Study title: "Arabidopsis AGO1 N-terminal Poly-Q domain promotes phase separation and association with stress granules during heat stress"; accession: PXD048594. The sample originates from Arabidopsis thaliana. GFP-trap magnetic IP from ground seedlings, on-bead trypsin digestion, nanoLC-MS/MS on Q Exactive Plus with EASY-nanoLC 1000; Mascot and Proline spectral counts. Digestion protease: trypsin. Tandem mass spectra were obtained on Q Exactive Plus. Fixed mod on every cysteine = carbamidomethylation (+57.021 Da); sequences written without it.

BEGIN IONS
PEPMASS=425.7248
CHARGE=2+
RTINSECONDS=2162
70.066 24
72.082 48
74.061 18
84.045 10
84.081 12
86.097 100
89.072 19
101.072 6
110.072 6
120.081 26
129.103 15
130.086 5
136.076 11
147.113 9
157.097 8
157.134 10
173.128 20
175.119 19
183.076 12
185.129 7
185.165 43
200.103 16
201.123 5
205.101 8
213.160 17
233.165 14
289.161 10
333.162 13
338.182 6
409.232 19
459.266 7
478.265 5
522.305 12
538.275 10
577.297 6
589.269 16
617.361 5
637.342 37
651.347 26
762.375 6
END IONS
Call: AQEAIYR (95%)
Modified residues: none; Formula: C37H59N11O12; Share of listed intensity explained: 34%; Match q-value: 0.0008; Observed mass: 849.435 Da
Peak assignments: y_1 = 175.119, y_2 = 338.182, y_4 = 522.305, y_5 = 651.347, b_2 = 200.103, y_6-NH3 = 762.375, b_2-NH3 = 183.076, imm. E-H2O = 84.045, imm. L/I = 86.097, imm. Q = 101.072, imm. Y = 136.076